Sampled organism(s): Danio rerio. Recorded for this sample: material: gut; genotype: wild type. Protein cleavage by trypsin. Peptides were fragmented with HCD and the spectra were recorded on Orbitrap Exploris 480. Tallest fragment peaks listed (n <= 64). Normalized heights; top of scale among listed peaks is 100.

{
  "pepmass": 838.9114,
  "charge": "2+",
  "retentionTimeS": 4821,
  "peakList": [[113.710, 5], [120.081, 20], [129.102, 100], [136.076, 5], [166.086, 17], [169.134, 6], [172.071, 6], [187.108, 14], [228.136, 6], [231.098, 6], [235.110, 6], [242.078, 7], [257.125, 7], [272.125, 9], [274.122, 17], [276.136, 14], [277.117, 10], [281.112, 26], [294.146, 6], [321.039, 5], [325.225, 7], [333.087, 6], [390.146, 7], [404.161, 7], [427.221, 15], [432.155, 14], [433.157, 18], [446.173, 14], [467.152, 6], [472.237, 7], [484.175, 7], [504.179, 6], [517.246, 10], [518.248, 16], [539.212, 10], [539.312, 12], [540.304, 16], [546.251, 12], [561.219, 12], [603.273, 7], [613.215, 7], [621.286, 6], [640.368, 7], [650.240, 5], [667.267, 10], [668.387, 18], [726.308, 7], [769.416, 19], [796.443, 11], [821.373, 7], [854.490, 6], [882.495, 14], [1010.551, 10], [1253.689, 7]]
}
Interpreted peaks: [(166.086, "y1"), (281.112, "y2"), (539.212, "y5"), (667.267, "y6"), (539.312, "b5"), (640.368, "b6"), (769.416, "b7"), (882.495, "b8"), (1010.551, "b9"), (650.240, "y6-NH3"), (187.108, "a2"), (325.225, "int(VKP)"), (427.221, "int(PVTE)"), (472.237, "int(TEIQ)"), (540.304, "int(PVTEI)"), (120.081, "F immonium")]
Rank 1: DVKPVTEIQQNGSDF (secure)
Chemical formula: C72H113N19O27
Calculated mass: 1675.8053 Da
Precursor mass error: +1.7 ppm
Intensity explained: 33%
Taxon: Danio rerio
Peptide ends: one end was not made by the enzyme